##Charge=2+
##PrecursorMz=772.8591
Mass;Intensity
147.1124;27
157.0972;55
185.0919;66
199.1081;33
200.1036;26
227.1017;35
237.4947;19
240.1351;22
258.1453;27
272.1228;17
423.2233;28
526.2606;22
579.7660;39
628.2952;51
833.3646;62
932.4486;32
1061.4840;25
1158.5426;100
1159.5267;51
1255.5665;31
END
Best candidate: TTSPPEVSGYSYEK (confidence 99%)
Chemical formula: C68H101N15O26; Calculated mass: 1543.7042 Da; Explained intensity: 77%; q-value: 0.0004; Protein: Microtubule-associated protein 1B (MAP1B, P46821); Protein's organism: Homo sapiens
Fragment ions: 147.1124 y1+, 526.2606 y4+, 833.3646 y7+, 932.4486 y8+, 1061.4840 y9+, 1158.5426 y10+, 579.7660 y10++, 1255.5665 y11+, 628.2952 y11++, 258.1453 y2-H2O+, 185.0919 b2-H2O+, 272.1228 b3-H2O+, 199.1081 int(PE-CO), 227.1017 int(PE), 423.2233 int(PPEV)

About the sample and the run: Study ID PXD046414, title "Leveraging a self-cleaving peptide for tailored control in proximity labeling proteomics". This sample is of Homo sapiens origin. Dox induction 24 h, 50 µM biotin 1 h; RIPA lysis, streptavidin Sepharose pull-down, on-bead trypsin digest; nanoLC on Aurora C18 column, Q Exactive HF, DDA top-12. Sample conditions: material: cells; extract: streptavidin pull-down of biotinylated proteins. enzyme=trypsin. Data were collected on Q Exactive HF. The peak lists were processed by MaxQuant, which moves fragments of known charge to their 1+ m/z.